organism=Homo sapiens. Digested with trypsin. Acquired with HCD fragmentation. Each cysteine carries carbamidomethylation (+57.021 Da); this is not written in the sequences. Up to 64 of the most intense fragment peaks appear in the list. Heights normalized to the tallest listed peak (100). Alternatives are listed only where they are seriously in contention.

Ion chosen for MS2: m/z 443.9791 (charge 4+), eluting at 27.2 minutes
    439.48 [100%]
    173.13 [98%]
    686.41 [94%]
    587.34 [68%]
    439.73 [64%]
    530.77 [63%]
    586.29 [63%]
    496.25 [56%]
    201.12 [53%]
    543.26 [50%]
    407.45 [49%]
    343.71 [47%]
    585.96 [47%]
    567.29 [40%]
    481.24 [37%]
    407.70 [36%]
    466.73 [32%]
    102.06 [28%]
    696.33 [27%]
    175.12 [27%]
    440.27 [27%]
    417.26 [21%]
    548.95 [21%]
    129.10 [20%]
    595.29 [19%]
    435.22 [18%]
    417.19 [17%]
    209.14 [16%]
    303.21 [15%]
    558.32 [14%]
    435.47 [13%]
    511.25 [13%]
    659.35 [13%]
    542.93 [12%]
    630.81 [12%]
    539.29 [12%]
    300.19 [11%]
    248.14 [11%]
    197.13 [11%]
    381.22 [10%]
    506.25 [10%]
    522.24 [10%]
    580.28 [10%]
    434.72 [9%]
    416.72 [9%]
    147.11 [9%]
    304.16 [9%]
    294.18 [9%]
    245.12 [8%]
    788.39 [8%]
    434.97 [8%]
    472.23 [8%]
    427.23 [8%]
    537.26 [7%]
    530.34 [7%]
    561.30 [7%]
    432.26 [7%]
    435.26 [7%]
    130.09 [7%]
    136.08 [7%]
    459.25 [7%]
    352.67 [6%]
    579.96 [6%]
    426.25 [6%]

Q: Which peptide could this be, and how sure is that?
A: QLRDAEVERDEERK
Confidence: 0.99
Alternative assignments: none close

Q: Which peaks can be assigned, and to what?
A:
imm(E) 102.06
y1-H2O 129.10
y1-NH3 130.09
y1 147.11
b4-H2O^2+ 248.14
y2 303.21
b3-NH3 381.22
y6^2+ 416.72
y3 432.26
precursor-H2O^4+ 439.48
precursor-NH3^4+ 439.73
y7-H2O^2+ 472.23
y7^2+ 481.24
b4-NH3 496.25
y12^3+ 511.25
y8^2+ 530.77
b13^3+ 542.93
y13^3+ 548.95
y4 561.30
b5-NH3 567.29
y9-H2O^2+ 586.29
y9^2+ 595.29
y10^2+ 630.81
b6-NH3 696.33

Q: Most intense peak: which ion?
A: The signal at m/z 439.48 corresponds to precursor-H2O^4+, namely the whole peptide after loss of water.

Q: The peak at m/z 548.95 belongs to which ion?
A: m/z 548.95 = y13^3+; the last 13 residues (LRDAEVERDEERK), charge 3+.

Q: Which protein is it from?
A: Myosin-14 (MYH14, Q7Z406), residues 1614 to 1627.